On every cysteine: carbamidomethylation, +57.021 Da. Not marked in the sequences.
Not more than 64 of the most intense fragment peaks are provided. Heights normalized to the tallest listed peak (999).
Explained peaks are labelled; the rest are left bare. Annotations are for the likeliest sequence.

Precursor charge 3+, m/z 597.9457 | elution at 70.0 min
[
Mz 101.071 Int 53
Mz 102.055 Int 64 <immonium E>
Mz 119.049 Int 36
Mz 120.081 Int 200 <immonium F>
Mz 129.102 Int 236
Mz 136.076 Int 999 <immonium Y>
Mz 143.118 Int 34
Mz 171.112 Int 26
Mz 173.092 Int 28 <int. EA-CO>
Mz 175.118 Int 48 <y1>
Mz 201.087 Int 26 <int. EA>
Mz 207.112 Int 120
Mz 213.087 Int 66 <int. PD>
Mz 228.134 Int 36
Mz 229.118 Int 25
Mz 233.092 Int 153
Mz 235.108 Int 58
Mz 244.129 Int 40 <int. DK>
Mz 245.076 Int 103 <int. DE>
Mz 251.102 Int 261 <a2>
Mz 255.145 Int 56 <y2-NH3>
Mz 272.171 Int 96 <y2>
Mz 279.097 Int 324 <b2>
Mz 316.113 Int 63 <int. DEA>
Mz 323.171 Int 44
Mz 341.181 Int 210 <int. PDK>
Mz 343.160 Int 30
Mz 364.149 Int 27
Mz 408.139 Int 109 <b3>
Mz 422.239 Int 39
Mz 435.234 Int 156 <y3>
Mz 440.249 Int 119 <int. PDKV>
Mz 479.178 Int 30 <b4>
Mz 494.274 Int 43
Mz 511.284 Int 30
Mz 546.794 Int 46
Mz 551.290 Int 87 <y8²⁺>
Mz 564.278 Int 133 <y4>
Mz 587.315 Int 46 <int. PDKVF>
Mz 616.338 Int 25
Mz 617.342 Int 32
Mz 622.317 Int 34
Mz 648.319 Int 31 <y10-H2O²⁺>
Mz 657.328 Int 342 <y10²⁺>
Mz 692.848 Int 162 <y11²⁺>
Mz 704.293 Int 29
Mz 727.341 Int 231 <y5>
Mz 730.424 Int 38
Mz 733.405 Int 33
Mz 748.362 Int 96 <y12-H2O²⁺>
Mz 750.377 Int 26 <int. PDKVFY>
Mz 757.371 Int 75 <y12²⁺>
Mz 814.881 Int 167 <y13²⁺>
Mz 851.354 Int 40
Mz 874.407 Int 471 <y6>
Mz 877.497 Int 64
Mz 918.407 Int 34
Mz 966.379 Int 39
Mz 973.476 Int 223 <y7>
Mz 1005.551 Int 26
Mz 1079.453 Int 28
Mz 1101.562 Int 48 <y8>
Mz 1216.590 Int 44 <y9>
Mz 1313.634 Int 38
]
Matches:
- YDEAPDKVFYEYPR 99%
Calculated mass: 1790.8152 Da | Precursor mass error: +0.1 ppm | Matched intensity: 78% | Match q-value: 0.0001 | From protein: Methyltransferase type 11 domain-containing protein (AXG93_1502s1280, A0A176WD37) | Residues: 94-107 | Taxon: Marchantia polymorpha | Measured neutral mass: 1790.815 Da

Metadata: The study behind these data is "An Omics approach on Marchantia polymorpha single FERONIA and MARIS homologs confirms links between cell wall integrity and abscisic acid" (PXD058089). Organism: Marchantia polymorpha. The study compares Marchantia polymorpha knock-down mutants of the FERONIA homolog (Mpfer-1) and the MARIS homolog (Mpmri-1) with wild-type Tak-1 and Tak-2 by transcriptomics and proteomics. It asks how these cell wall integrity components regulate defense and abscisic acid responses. Experimental condition: run type: fraction series; material: thallus with rhizoids; pooled conditions: Tak-1, Tak-2, Mpfer-1, Mpmri-1; extract: strong cation exchange fractionation; fraction: SCX fraction 6. The proteins were cleaved with trypsin. Recorded with HCD fragmentation (instrument: Q Exactive Plus).